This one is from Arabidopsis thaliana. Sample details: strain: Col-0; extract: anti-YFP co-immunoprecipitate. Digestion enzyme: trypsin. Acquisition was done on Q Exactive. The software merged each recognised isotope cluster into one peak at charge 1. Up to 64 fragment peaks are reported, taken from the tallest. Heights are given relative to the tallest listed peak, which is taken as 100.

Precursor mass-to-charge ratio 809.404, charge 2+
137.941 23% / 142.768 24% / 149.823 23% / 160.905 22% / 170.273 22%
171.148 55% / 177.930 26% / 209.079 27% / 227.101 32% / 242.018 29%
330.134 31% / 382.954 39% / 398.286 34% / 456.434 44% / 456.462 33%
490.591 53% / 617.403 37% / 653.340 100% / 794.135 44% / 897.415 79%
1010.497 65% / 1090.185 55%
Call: VVDPELEDLQTNVF
Confidence: 60%
Observed mass: 1616.793 Da
What each peak is: 653.340 (b6); 897.415 (b8); 1010.497 (b9); 171.148 (a2)